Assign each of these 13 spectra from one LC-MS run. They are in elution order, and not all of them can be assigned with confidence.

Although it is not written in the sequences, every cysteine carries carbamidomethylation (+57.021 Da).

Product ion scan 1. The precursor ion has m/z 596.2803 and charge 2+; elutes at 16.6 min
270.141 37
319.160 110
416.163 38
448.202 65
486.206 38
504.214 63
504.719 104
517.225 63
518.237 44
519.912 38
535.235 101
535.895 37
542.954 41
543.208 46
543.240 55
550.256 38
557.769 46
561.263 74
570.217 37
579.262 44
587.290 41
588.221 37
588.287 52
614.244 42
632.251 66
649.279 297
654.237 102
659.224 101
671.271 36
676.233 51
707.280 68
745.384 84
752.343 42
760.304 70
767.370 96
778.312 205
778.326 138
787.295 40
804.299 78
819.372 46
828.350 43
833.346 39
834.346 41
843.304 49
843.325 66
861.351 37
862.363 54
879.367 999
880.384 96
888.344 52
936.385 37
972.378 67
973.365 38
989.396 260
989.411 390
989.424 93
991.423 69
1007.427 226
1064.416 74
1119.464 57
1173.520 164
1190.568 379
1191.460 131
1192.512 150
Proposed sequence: AIQTENSEN[+0.9840]GK (prob. 0.95)
Elemental formula: C47H78N14O22
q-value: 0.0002
Ions assigned:
y3: 319.160
y4: 448.202
y9++: 504.214
y5-H2O: 517.225
y5: 535.235
y6-NH3: 632.251
y6: 649.279
y7-H2O: 760.304
y7: 778.326
y8-H2O: 861.351
y8: 879.367
y9-H2O: 989.411
y9: 1007.427

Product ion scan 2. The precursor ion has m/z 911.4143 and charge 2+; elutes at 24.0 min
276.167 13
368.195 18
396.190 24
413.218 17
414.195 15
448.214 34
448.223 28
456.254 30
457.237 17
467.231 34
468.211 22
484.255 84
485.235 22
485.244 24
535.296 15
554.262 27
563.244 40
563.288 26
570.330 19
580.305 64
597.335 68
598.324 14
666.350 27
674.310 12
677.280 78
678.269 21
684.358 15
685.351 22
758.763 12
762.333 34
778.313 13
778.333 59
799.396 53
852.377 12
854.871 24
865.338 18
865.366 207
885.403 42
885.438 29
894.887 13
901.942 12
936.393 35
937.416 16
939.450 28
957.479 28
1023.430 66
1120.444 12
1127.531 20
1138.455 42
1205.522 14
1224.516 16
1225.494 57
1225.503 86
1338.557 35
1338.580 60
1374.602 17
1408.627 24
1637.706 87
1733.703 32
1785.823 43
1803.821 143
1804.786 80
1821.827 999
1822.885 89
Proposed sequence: LANNALSN[+0.9840]SASTNDGDTR (prob. 0.99)
Elemental formula: C70H116N24O33
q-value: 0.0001
Ions assigned:
y2: 276.167
b4-NH3: 396.190
b4: 413.218
y4: 448.214
a5: 456.254
b5-NH3: 467.231
b5: 484.255
y5: 563.244
b6-NH3: 580.305
b6: 597.335
b7-H2O: 666.350
y6: 677.280
b7: 684.358
y15++: 762.333
y7: 778.333
b8: 799.396
y17++: 854.871
y8: 865.366
y9: 936.393
b10-H2O: 939.450
b10: 957.479
y10: 1023.430
y11-H2O: 1120.444
b12-H2O: 1127.531
y11: 1138.455
y12: 1225.494
y13: 1338.580
b14: 1374.602
y16: 1637.706
prec: 1821.827

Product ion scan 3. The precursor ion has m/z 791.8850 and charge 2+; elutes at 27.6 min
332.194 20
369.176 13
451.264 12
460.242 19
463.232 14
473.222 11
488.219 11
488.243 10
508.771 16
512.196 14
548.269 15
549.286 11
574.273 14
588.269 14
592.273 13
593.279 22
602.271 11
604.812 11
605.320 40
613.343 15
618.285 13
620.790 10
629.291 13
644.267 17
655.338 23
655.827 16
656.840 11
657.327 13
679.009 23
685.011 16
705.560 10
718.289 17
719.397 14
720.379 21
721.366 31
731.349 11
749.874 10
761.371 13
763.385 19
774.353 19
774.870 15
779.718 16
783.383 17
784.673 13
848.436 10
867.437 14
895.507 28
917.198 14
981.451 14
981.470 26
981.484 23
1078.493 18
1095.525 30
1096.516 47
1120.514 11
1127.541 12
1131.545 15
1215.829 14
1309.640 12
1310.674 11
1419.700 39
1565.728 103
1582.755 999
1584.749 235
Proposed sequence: SGQ[+0.9840]TLNNFKEMQGK (prob. 0.80); anything else (prob. 0.20)
Ions assigned:
y3: 332.194
a5: 460.242
y4: 463.232
b5: 488.243
y9++: 548.269
y5-H2O: 574.273
y5: 592.273
b6: 602.271
y10++: 604.812
y11++: 655.338
y6: 720.379
y7: 867.437
y8: 981.484
y9-NH3: 1078.493
y9: 1095.525
b10: 1120.514
y11: 1309.640
prec: 1582.755

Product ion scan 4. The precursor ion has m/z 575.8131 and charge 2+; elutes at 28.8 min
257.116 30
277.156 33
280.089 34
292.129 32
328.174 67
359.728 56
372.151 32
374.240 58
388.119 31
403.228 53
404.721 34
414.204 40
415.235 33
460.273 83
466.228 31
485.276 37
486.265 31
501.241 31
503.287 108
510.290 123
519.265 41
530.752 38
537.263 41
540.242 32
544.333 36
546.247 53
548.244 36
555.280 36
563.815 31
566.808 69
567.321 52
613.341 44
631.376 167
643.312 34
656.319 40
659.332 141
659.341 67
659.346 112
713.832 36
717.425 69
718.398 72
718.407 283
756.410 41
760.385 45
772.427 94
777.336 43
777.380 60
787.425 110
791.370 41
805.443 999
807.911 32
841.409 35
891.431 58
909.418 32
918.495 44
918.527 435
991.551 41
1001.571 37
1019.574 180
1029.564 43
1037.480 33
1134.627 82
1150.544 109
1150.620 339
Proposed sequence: MTISSKENLK (prob. 0.99)
Elemental formula: C48H87N13O17S
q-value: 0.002
Ions assigned:
b3-H2O: 328.174
y3: 374.240
y7++: 403.228
y4-H2O: 485.276
y4: 503.287
y9++: 510.290
prec-H2O++: 566.808
y5: 631.376
y6: 718.407
b7: 777.380
y7-H2O: 787.425
y7: 805.443
b8: 891.431
y8: 918.527
y9-H2O: 1001.571
y9: 1019.574
prec: 1150.620

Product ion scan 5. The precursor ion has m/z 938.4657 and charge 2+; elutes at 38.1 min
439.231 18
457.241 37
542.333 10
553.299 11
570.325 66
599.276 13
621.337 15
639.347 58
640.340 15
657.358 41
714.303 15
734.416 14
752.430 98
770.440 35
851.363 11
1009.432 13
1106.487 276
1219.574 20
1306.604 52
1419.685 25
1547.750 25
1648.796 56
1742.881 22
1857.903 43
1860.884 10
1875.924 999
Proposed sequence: NITQISIPGTHDSGALHD (prob. 0.99)
Elemental formula: C79H126N24O29
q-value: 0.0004
Ions assigned:
b4-H2O: 439.231
b4: 457.241
a5: 542.333
b5-NH3: 553.299
b5: 570.325
y6: 599.276
b6-H2O: 639.347
b6: 657.358
y7: 714.303
b7-H2O: 752.430
b7: 770.440
y8: 851.363
y10: 1009.432
y11: 1106.487
y12: 1219.574
y13: 1306.604
y14: 1419.685
y15: 1547.750
y16: 1648.796
b17: 1742.881
prec: 1875.924

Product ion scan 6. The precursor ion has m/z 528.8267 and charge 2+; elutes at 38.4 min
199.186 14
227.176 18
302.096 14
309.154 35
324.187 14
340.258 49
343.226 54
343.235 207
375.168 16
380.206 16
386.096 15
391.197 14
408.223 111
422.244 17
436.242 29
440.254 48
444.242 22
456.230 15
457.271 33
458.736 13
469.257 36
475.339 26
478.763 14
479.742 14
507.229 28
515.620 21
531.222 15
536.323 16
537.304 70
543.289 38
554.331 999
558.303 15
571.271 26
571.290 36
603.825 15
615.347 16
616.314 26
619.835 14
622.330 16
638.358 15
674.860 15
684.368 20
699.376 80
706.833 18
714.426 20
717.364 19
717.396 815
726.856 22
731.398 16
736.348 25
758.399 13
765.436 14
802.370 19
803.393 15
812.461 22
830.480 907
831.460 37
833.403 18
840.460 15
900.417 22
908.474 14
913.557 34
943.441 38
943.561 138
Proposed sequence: ILIYPNPVK (prob. 0.99)
Elemental formula: C52H85N11O12
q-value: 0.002
Ions assigned:
b2: 227.176
internal PNP: 309.154
b3: 340.258
y3: 343.235
internal YPN: 375.168
internal PNPV: 408.223
y4-NH3: 440.254
y5-NH3: 537.304
y5: 554.331
b6: 714.426
y6: 717.396
y7: 830.480
y8: 943.561

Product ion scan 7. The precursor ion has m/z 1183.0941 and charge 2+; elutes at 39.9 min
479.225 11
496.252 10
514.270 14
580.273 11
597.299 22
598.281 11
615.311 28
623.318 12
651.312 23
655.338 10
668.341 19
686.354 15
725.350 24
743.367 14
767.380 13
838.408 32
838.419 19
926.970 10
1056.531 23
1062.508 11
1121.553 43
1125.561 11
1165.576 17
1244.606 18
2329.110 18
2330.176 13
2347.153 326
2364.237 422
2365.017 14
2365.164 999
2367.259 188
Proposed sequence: QLGGSATAGLEASMSTLAGSVDSVR (prob. 0.40); anything else (prob. 0.60)
Ions assigned:
b6-H2O: 496.252
b6: 514.270
b7-H2O: 597.299
b7-NH3: 598.281
b7: 615.311
b8-H2O: 668.341
b8: 686.354
b9-H2O: 725.350
b9: 743.367
b12: 1056.531
y23++: 1062.508
b13-H2O: 1125.561
prec: 2365.164

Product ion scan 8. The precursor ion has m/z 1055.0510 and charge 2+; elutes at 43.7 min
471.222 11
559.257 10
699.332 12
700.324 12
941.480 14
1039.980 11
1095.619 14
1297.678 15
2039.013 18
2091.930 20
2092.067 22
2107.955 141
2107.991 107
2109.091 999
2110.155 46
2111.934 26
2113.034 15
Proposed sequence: NINEIN[+0.9840]ISDYPKGNYILK (prob. 0.80); anything else (prob. 0.20)
Ions assigned:
b4: 471.222
b6: 699.332
y16++: 941.480
y9: 1095.619
y11: 1297.678
prec: 2109.091

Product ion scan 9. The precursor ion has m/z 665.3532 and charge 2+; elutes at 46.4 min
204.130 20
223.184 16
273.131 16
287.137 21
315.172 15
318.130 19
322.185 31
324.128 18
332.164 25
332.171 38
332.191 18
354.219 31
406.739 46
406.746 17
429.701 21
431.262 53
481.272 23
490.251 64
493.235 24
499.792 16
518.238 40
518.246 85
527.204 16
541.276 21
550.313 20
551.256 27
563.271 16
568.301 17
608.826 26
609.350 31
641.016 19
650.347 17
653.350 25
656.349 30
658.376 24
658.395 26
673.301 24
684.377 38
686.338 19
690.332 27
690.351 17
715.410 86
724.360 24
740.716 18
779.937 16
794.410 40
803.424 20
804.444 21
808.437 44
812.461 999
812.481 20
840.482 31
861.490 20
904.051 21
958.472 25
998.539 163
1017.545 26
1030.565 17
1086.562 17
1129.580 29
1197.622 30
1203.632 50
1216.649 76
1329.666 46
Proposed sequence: SLMWPGNIVQGK (prob. 0.99)
Elemental formula: C60H96N16O16S
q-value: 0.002
Ions assigned:
y3-NH3: 315.172
internal MW: 318.130
b3: 332.164
y3: 332.191
y8++: 406.739
y4: 431.262
a4: 490.251
b4: 518.246
prec-H2O++: 656.349
y6: 658.395
y7: 715.410
y8: 812.461
y9: 998.539
y10: 1129.580

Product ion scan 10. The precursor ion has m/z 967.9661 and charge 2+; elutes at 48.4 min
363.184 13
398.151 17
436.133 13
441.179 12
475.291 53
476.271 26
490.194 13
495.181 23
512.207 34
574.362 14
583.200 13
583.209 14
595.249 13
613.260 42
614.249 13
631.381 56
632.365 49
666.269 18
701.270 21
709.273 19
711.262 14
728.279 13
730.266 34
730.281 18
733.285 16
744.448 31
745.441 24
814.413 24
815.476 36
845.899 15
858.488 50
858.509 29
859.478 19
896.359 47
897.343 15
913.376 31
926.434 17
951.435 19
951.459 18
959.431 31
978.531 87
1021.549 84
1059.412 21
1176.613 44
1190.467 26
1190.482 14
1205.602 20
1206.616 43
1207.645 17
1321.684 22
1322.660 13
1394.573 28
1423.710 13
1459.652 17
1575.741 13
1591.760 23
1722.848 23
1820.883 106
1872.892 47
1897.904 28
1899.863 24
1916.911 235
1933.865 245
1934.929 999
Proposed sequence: NPNDATN[+0.9840]WYNLGVLQSK (prob. 0.55); NPNDATNWYNLGVLQ[+0.9840]SK (prob. 0.30); NPNDATNWYNLGVLQSK selected as M+1 (prob. 0.10)
Ions assigned for the first candidate:
b4: 441.179
y4: 475.291
b5-NH3: 495.181
b5: 512.207
y5: 574.362
b6-H2O: 595.249
b6: 613.260
y6: 631.381
b7-NH3: 711.262
b7: 728.279
y7: 744.448
y8: 858.509
b8-H2O: 896.359
b8-NH3: 897.343
y9: 1021.549
b9-H2O: 1059.412
y10: 1207.645
y11: 1322.660
y12: 1423.710
y14-H2O: 1591.760
y16: 1820.883
prec: 1934.929

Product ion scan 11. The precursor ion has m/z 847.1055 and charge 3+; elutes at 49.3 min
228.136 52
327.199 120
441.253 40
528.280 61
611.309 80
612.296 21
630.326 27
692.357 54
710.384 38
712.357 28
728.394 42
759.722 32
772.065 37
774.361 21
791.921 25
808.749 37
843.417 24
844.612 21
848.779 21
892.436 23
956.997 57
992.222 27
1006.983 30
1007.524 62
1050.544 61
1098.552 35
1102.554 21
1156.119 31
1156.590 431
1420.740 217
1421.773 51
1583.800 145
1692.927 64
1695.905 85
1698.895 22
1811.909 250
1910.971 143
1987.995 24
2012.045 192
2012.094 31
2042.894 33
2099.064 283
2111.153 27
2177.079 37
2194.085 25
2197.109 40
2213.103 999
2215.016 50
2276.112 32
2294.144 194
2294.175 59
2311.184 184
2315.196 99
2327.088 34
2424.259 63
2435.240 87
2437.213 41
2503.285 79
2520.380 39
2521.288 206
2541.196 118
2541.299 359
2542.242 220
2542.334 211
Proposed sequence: NIVNSTVDIYPSQ[+0.9840]VKDVMTISSK (prob. 0.55); anything else (prob. 0.45)
Ions assigned:
b2: 228.136
b3: 327.199
b4: 441.253
b5: 528.280
b6-H2O: 611.309
b6-NH3: 612.296
b7-H2O: 710.384
b7: 728.394
b8: 843.417
y20-NH3++: 1098.552
b10-NH3: 1102.554
y21++: 1156.590
y13: 1420.740
y14: 1583.800
y16: 1811.909
y17: 1910.971
b18-NH3: 1987.995
y18: 2012.045
y19: 2099.064
y20: 2213.103
y21-H2O: 2294.144

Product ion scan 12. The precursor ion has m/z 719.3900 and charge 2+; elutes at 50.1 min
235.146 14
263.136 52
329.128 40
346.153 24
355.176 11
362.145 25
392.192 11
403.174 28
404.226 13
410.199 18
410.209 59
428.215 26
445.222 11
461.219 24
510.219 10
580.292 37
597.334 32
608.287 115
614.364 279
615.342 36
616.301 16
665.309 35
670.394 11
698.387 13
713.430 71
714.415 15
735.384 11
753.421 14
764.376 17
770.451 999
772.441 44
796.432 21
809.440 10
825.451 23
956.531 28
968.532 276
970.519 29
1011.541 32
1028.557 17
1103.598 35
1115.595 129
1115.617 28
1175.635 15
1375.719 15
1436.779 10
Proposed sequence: DQTGLITLDLGYK selected as M+1 (prob. 0.50); anything else (prob. 0.50)
Ions assigned:
y11++: 597.334
y7: 809.440
b8-NH3: 825.451

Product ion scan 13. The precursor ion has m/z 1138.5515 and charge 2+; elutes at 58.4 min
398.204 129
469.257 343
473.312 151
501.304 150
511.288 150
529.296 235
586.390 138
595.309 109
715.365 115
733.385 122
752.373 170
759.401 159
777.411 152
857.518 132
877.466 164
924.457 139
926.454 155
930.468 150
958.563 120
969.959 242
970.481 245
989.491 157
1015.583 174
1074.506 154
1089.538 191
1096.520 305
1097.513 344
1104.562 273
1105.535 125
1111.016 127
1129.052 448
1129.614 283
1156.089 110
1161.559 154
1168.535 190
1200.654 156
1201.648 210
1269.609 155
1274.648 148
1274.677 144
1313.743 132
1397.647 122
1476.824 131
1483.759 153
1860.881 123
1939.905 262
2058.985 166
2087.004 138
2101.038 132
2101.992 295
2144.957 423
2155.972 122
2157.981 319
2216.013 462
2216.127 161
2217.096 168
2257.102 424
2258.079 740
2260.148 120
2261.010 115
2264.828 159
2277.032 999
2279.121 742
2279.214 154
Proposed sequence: TNSIITFTETAGNNN[+0.9840]DIFFR (prob. 0.40); TNSIITFTETAGNN[+0.9840]NDIFFR (prob. 0.35); TNSIITFTETAGN[+0.9840]NNDIFFR (prob. 0.05); anything else (prob. 0.20)
Too few site-determining ions to place the modification firmly.
Ions assigned for the first candidate:
b4-H2O: 398.204
y3: 469.257
a5: 501.304
b5-H2O: 511.288
b5: 529.296
b7-H2O: 759.401
b7: 777.411
y7: 926.454
b9-H2O: 989.491
y9: 1097.513
b11-H2O: 1161.559
y10: 1168.535
y11: 1269.609
y16: 1860.881
b19: 2101.992
y19-NH3: 2157.981

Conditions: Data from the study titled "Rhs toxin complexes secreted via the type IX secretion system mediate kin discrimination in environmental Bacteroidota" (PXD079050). organism=Chryseobacterium nematophagum. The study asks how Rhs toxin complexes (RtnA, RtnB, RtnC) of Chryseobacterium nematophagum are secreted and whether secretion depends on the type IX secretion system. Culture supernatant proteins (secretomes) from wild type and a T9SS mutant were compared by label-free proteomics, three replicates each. Recorded for this sample: material: culture supernatant (secreted proteins); genotype: wild type; time: overnight culture; extract: TCA precipitation. Digested with trypsin. What were the spectra measured on? timsTOF HT.